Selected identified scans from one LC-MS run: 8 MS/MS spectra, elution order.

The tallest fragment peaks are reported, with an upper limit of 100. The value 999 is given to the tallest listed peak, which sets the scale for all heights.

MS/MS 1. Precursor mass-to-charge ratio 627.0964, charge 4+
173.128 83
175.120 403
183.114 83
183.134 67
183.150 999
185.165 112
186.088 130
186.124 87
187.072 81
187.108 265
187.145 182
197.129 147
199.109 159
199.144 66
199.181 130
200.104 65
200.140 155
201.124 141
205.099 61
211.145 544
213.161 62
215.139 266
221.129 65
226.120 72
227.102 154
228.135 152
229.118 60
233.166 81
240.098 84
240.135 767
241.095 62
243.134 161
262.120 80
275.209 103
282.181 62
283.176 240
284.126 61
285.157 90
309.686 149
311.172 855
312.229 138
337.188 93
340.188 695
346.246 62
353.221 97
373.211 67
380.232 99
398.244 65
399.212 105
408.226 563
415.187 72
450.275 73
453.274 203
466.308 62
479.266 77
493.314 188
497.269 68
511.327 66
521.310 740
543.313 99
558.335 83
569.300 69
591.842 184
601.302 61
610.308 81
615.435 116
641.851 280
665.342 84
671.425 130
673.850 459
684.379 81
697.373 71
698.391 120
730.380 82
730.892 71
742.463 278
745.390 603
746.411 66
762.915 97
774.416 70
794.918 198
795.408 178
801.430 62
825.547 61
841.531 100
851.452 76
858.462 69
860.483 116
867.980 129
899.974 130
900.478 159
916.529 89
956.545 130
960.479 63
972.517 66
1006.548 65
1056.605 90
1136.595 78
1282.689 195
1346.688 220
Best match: SVPAAAPIPIELPEGM[+15.9949]WDRIAKK 0.99
Theoretical neutral mass: 2504.3461 Da; Mass error: +4.1 ppm; Species: Nitrospira moscoviensis
Matched peaks:
- b2, 187.108
- y2, 275.209
- b4-H2O, 337.188
- y3, 346.246
- b5-H2O, 408.226
- b6-H2O, 479.266
- b6, 497.269
- y5, 615.435
- y11-CH4SO^2, 641.851
- y11-NH3^2, 665.342
- y11^2, 673.850
- y12-CH4SO^2, 698.391
- y12^2, 730.380
- y13-CH4SO^2, 762.915
- y13^2, 794.918
- y14^2, 851.452
- y15-CH4SO^2, 867.980
- y15^2, 899.974
- y15^2 isotope, 900.478
- y7, 916.529
- y11-CH4SO, 1282.689
- y11, 1346.688

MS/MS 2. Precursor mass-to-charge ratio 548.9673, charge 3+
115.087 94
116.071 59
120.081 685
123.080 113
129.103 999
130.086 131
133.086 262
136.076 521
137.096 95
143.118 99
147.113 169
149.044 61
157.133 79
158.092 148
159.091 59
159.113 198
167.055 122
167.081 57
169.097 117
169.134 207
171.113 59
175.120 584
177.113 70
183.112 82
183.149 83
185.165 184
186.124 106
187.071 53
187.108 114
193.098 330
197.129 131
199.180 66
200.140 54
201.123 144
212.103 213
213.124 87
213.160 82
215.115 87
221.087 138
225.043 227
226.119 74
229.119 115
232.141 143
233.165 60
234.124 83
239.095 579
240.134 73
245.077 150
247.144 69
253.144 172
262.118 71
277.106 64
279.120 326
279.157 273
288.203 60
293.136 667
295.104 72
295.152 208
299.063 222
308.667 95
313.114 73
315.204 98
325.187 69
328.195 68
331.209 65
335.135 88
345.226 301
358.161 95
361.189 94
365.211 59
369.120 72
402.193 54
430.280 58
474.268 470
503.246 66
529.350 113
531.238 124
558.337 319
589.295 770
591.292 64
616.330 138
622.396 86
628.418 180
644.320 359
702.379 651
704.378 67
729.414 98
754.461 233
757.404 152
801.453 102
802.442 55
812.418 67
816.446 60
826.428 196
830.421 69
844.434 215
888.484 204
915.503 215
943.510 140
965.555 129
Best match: MNRELISVIDEIGR 0.90
Theoretical neutral mass: 1643.8665 Da; Mass error: +8.2 ppm; Species: Nitrospira moscoviensis
Matched peaks:
- y1-NH3, 158.092
- y1, 175.120
- y2-NH3, 215.115
- y2, 232.141
- y5^2, 295.152
- y3-NH3, 328.195
- y3, 345.226
- int(IDE), 358.161
- b3, 402.193
- y4, 474.268
- b4, 531.238
- y5, 589.295
- a5, 616.330
- b5, 644.320
- y6, 702.379
- a6, 729.414
- b6, 757.404
- y7, 801.453
- a7, 816.446
- b7-H2O, 826.428
- b7, 844.434
- y8, 888.484
- b8, 943.510

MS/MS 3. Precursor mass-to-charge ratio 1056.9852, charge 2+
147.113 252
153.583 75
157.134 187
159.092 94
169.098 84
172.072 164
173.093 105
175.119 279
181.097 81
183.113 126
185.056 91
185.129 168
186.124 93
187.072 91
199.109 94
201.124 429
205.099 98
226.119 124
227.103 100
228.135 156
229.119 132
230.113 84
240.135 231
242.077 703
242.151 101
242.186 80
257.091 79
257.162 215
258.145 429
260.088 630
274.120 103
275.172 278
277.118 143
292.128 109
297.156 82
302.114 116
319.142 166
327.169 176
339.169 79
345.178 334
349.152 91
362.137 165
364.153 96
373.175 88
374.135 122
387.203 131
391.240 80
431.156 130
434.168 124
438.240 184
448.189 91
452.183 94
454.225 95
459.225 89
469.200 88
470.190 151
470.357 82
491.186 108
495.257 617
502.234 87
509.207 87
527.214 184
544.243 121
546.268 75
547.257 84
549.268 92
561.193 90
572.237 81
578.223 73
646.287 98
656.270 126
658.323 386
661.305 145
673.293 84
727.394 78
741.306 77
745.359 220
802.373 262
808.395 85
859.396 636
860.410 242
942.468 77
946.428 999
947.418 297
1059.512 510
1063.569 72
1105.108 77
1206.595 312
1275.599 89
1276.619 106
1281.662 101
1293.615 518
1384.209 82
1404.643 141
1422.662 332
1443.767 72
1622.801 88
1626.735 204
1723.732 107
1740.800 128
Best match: GSDINGFESFLSGGSYGYQK 0.99
Theoretical neutral mass: 2111.9436 Da; Mass error: +5.8 ppm; Species: Nitrospira moscoviensis
Matched peaks:
- y1, 147.113
- int(NG), 172.072
- int(LS-H2O), 183.113
- int(LS), 201.124
- int(GF), 205.099
- int(IN), 228.135
- int(DI), 229.119
- b3-H2O, 242.077
- y2-H2O, 257.162
- y2-NH3, 258.145
- b3, 260.088
- y2, 275.172
- int(FE), 277.118
- int(YQ), 292.128
- int(NGF), 319.142
- a4, 345.178
- int(GYQ), 349.152
- int(FES), 364.153
- b4, 373.175
- y3, 438.240
- b5-H2O, 469.200
- b5-NH3, 470.190
- y4, 495.257
- b6-NH3, 527.214
- b6, 544.243
- y5, 658.323
- b7-H2O, 673.293
- y6, 745.359
- y7, 802.373
- y8, 859.396
- y9, 946.428
- y10, 1059.512
- y11, 1206.595
- y12-H2O, 1275.599
- y12, 1293.615
- y13-H2O, 1404.643
- y13, 1422.662
- y15, 1626.735
- y16, 1740.800

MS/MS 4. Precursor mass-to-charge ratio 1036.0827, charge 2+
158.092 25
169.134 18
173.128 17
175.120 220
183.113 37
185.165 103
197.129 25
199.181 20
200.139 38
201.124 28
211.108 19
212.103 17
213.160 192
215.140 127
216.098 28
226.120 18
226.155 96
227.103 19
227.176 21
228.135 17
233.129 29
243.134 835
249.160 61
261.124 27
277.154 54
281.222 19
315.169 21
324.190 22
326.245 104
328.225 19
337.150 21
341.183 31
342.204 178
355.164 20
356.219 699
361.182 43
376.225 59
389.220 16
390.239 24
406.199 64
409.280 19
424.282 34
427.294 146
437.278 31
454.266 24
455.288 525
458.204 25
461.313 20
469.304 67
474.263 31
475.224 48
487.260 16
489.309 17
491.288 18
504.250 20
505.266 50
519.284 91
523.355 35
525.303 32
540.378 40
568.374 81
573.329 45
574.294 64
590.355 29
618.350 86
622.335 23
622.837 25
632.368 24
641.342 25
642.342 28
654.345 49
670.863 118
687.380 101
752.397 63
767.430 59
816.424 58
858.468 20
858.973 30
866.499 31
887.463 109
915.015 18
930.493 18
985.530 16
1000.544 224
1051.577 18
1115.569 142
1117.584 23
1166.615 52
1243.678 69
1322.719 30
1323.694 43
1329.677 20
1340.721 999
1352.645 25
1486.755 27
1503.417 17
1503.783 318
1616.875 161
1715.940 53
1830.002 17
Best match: IEIVLYPKDLAEIVNADR 0.99
Theoretical neutral mass: 2070.1361 Da; Mass error: +7.1 ppm; Species: Nitrospira moscoviensis
Matched peaks:
- y1-NH3, 158.092
- y1, 175.120
- int(IV-CO), 185.165
- int(IV), 213.160
- a2, 215.140
- int(PK), 226.155
- int(YP-CO), 233.129
- b2, 243.134
- int(LY-CO), 249.160
- int(YP), 261.124
- int(LY), 277.154
- int(EIV-H2O), 324.190
- int(IVL), 326.245
- a3, 328.225
- int(PKD), 341.183
- int(EIV), 342.204
- b3, 356.219
- y3, 361.182
- int(VLY), 376.225
- int(YPK), 389.220
- a4, 427.294
- b4-H2O, 437.278
- int(PKDL), 454.266
- b4, 455.288
- y4-NH3, 458.204
- y4, 475.224
- int(IVLY), 489.309
- int(YPKD), 504.250
- int(PKDLA), 525.303
- a5, 540.378
- b5, 568.374
- y5, 574.294
- y11^2, 622.335
- y11^2 isotope, 622.837
- int(PKDLAE), 654.345
- y12^2, 670.863
- y6, 687.380
- y13^2, 752.397
- y7, 816.424
- y15^2, 858.468
- y15^2 isotope, 858.973
- y8, 887.463
- y16^2, 915.015
- y9, 1000.544
- y10, 1115.569
- y11, 1243.678
- y12-H2O, 1322.719
- y12-NH3, 1323.694
- y12, 1340.721
- y13-NH3, 1486.755
- y13, 1503.783
- y14, 1616.875
- y15, 1715.940

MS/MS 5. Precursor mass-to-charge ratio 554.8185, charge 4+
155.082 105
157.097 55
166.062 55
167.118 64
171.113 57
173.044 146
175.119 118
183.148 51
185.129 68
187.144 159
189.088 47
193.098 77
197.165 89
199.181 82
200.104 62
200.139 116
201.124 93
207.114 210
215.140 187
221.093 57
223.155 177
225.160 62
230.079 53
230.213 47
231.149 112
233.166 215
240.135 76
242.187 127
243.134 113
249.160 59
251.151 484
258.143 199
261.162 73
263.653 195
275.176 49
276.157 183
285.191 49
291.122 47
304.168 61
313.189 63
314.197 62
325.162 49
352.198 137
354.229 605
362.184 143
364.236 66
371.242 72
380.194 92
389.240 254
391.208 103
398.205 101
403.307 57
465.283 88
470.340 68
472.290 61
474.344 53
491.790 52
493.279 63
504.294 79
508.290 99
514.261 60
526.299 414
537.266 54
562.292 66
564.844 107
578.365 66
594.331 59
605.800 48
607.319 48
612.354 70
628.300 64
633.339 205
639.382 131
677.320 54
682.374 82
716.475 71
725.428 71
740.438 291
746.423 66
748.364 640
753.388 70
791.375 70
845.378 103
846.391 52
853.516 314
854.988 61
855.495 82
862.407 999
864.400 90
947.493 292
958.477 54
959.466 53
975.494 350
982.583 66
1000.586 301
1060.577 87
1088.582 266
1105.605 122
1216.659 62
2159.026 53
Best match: AYRLEDNIIKFLTIHLEK 0.99
Theoretical neutral mass: 2215.2365 Da; Mass error: +3.8 ppm; Species: Nitrospira moscoviensis
Matched peaks:
- int(LT-CO), 187.144
- a2, 207.114
- int(LT), 215.140
- int(IH-CO), 223.155
- int(DN), 230.079
- int(FL-CO), 233.166
- int(IK), 242.187
- int(LE), 243.134
- int(IH), 251.151
- y2-H2O, 258.143
- int(FL), 261.162
- y4^2, 263.653
- y2, 276.157
- int(TIH), 352.198
- int(HLE-H2O), 362.184
- int(IHL), 364.236
- int(HLE), 380.194
- y3, 389.240
- b3, 391.208
- int(LTIH), 465.283
- y8-H2O^2, 491.790
- int(IHLE), 493.279
- b4, 504.294
- y4-H2O, 508.290
- int(RLED), 514.261
- y4, 526.299
- y9^2, 564.844
- b5, 633.339
- y5, 639.382
- b11^2, 682.374
- y6, 740.438
- b6, 748.364
- b7-NH3, 845.378
- y7, 853.516
- b7, 862.407
- a8, 947.493
- b8, 975.494
- y8-H2O, 982.583
- y8, 1000.586
- a9, 1060.577
- b9, 1088.582

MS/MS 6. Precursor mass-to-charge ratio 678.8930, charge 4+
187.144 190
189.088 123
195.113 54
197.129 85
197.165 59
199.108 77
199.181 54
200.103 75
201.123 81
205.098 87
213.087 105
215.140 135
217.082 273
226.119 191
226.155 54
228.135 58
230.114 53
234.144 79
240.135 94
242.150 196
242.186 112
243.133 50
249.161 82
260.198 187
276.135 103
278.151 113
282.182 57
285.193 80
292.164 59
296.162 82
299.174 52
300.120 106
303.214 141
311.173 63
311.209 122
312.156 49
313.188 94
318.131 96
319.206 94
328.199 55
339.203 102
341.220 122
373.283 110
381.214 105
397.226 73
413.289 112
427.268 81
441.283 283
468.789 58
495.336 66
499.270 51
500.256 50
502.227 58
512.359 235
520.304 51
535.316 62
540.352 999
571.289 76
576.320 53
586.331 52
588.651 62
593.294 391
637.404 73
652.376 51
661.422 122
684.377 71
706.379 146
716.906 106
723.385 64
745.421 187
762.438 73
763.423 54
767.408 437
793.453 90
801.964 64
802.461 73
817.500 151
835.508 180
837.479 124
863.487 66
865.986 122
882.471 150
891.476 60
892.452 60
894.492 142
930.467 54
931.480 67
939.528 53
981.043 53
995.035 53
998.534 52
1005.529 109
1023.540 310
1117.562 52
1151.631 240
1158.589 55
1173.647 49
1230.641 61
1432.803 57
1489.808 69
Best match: KAGAIVPPTFGALGPAIKETYQELLK 0.99
Theoretical neutral mass: 2711.5262 Da; Mass error: +6.2 ppm; Species: Nitrospira moscoviensis
Matched peaks:
- y3^2, 187.144
- int(AGA), 200.103
- int(GPA), 226.119
- b3-NH3, 240.135
- int(GAI), 242.150
- y2-H2O, 242.186
- y2, 260.198
- int(FGA), 276.135
- int(PPT-H2O), 278.151
- int(PAI), 282.182
- int(PPT), 296.162
- int(GALG), 299.174
- b4-NH3, 311.173
- int(AGAI), 313.188
- b7^2, 319.206
- b4, 328.199
- int(ALGP), 339.203
- int(GAIV), 341.220
- y3, 373.283
- y6^2, 397.226
- a5, 413.289
- b5, 441.283
- a6, 512.359
- b11^2, 520.304
- b6, 540.352
- int(PPTFGA), 571.289
- y9^2, 576.320
- b7, 637.404
- y12^2, 716.906
- y13^2, 745.421
- y6, 793.453
- y14^2, 801.964
- y14^2 isotope, 802.461
- b9-H2O, 817.500
- b9, 835.508
- y15^2, 837.479
- y16^2, 865.986
- y7, 894.492
- y17^2, 939.528
- y18-H2O^2, 981.043
- y8-H2O, 1005.529
- y8, 1023.540
- y9, 1151.631
- y12, 1432.803
- y13, 1489.808

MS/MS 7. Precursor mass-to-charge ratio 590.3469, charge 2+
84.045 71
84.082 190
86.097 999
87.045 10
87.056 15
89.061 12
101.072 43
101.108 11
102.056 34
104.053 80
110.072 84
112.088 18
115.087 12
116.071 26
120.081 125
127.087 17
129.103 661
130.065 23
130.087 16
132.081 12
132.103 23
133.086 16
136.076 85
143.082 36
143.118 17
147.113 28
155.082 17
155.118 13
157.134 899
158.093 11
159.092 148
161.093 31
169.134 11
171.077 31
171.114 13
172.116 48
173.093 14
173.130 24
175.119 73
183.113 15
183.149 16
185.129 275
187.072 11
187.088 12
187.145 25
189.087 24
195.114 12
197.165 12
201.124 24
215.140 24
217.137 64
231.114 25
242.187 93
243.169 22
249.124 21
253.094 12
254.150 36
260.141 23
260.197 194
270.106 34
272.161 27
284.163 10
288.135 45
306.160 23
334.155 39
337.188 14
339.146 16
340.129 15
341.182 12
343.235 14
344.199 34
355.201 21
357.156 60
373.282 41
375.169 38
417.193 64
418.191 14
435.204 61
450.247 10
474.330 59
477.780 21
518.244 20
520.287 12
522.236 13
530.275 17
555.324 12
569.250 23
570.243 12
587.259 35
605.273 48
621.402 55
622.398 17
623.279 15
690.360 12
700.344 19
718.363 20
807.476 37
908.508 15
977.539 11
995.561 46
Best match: ALSTWFTLKL 0.99
Theoretical neutral mass: 1178.6699 Da; Mass error: +7.9 ppm; Species: Nitrospira moscoviensis
Matched peaks:
- Imm-K-NH3, 84.082
- Imm-L/I, 86.097
- Imm-K, 101.108
- Imm-F, 120.081
- y1, 132.103
- a2, 157.134
- Imm-W, 159.092
- int(ST-CO), 161.093
- int(ST-H2O), 171.077
- int(LS-CO), 173.130
- int(LS-H2O), 183.113
- b2, 185.129
- int(TL-CO), 187.145
- int(ST), 189.087
- int(LS), 201.124
- int(TL), 215.140
- int(FT-H2O), 231.114
- y2-H2O, 242.187
- y2-NH3, 243.169
- int(FT), 249.124
- b3-H2O, 254.150
- int(TW-CO), 260.141
- y2, 260.197
- b3, 272.161
- int(TW), 288.135
- int(WF-CO), 306.160
- int(WF), 334.155
- int(TLK), 343.235
- b4-H2O, 355.201
- int(STW-H2O), 357.156
- y3, 373.282
- int(STW), 375.169
- int(TWF-H2O), 417.193
- int(TWF), 435.204
- y4, 474.330
- int(STWF), 522.236
- y5, 621.402
- y6, 807.476
- y8-H2O, 977.539
- y8, 995.561

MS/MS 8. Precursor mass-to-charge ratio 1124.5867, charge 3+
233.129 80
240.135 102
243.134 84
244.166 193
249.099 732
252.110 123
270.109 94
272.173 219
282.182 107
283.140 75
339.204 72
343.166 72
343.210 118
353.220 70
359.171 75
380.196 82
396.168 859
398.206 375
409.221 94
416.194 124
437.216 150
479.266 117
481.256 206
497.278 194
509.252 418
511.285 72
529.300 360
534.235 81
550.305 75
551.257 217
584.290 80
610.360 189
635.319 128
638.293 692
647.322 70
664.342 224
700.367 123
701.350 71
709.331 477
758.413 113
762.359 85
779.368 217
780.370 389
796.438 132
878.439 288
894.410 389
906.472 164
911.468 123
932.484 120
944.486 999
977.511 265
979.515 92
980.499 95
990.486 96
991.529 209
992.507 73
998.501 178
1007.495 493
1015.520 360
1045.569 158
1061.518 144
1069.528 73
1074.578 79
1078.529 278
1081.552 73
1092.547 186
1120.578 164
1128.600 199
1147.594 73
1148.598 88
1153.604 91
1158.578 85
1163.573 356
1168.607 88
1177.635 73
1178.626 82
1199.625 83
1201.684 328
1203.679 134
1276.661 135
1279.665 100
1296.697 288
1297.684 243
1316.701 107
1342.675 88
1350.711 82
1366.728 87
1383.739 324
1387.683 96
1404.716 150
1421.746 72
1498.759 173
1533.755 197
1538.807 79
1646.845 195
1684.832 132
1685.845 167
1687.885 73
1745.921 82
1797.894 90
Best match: [-17.0265]-QHFLEAANLAPGDKVIWDSPALAPFGNPTSPK 0.90
Theoretical neutral mass: 3370.6986 Da; Mass error: +11.8 ppm; Species: Nitrospira moscoviensis
Matched peaks:
- int(LE), 243.134
- y2, 244.166
- b2, 249.099
- int(PGD), 270.109
- int(LAP), 282.182
- int(LAPG), 339.204
- int(PALA), 353.220
- b3, 396.168
- int(PGDK), 398.206
- int(PFGN), 416.194
- a4, 481.256
- b4, 509.252
- y5-H2O, 511.285
- y5, 529.300
- int(PGDKVI), 610.360
- b5, 638.293
- y7, 700.367
- b6, 709.331
- b7-H2O, 762.359
- b7, 780.370
- b8, 894.410
- y9, 944.486
- y10-NH3, 998.501
- b9, 1007.495
- y10, 1015.520
- b10-NH3, 1061.518
- b10, 1078.529
- y11, 1128.600
- y22^2, 1147.594
- y13-NH3, 1279.665
- y13, 1296.697
- y14, 1383.739
- y15, 1498.759
- y16, 1684.832
- y16 isotope, 1685.845
- b16, 1687.885

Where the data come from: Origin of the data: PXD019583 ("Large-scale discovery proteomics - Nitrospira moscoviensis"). The sample comes from Nitrospira moscoviensis. Conditions of this sample: strain: M-1; genome: NZ_CP011801.1; material: cells; medium: NOB mineral salts medium with nitrite; setting: membrane bioreactor, steady state; extract: membrane protein fraction (DDM solubilised). Cleaved with trypsin. The instrument was Q Exactive.